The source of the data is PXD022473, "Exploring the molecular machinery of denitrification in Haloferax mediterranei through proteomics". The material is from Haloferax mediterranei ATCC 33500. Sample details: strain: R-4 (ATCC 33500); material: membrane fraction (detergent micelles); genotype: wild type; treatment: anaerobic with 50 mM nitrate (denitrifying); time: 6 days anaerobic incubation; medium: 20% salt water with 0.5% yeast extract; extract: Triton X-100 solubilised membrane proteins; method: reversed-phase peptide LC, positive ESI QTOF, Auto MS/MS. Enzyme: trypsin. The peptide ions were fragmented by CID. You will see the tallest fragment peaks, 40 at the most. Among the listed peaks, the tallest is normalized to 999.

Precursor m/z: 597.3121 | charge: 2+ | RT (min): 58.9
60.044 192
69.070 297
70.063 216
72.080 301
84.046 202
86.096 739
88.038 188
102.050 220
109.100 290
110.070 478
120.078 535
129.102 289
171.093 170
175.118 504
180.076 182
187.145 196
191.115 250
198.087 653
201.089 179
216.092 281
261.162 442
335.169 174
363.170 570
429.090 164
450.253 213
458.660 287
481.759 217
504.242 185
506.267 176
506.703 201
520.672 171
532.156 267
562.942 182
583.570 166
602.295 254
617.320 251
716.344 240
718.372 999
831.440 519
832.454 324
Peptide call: GSAFLTIEAER - 0.99
Elemental formula: C52H84N14O18
Theoretical neutral mass: 1192.6088 Da
Share of listed intensity explained: 40%
Backbone bonds with an ion: 5 of 10
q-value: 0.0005
From protein: DUF7975 domain-containing protein (HFX_2513, I3R7I5)
Stretches of unproven order: G1-F4, E8-E10
Labelled peaks: 718.372 y6 | 86.096 imm L/I | 198.087 b3-H2O | 363.170 b4 | 120.078 imm F | 175.118 y1 | 617.320 y5 | 84.046 imm E-H2O | 60.044 imm S | 504.242 y4 | 335.169 a4